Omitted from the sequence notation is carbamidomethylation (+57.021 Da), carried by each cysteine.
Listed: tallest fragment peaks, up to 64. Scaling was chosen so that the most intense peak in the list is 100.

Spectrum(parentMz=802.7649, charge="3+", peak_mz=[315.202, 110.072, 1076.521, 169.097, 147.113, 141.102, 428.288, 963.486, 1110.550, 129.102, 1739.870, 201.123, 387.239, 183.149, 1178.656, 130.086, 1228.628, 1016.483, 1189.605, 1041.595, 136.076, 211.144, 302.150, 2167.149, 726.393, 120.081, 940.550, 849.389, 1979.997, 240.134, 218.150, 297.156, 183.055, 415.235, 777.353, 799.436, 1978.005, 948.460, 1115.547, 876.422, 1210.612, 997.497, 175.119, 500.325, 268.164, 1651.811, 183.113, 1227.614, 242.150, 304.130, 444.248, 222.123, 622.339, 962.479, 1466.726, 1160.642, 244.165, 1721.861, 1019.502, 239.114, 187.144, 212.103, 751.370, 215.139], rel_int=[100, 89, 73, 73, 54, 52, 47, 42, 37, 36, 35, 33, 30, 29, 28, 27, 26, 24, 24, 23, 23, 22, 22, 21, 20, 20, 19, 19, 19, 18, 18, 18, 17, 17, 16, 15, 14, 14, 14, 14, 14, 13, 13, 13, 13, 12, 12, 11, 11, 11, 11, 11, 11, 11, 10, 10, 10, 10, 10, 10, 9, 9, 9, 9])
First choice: APAPAQHIDDVIHTGQLVDLPAK
Confidence: near certain
Modified residues: none | Formula: C107H172N30O33 | Precursor mass error: +1.1 ppm | Intensity explained: 57% | Order taken from the database: A1-P2, P4-D10, G15-Q16, L17-D19
Peak identities: 110.072 (Imm-H) | 129.102 (y1-H2O) | 130.086 (y1-NH3) | 141.102 (a2) | 147.113 (y1) | 169.097 (b2) | 183.149 (internal-LP-CO) | 201.123 (y2-NH3) | 211.144 (internal-LP) | 218.150 (y2) | 222.123 (b3-H2O) | 239.114 (internal-HT) | 240.134 (b3) | 242.150 (internal-QL) | 297.156 (internal-PAQ) | 315.202 (y3) | 428.288 (y4) | 940.550 (y9) | 1016.483 (b10) | 1041.595 (y10) | 1115.547 (b11) | 1160.642 (y11-H2O) | 1178.656 (y11) | 1210.612 (b12-H2O) | 1228.628 (b12) | 1466.726 (b14) | 1651.811 (b16) | 2167.149 (y20)

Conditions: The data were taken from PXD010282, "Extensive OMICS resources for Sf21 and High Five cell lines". The study's record names Spodoptera frugiperda and Trichoplusia ni. The sample: strain: Sf21; material: cells; extract: tryptic peptides, high pH reversed-phase prefractionated; method: MaxQuant Andromeda peak list, HCD FTMS. Proteolytic enzyme: trypsin. Note that fragments of known charge are reported as if singly charged.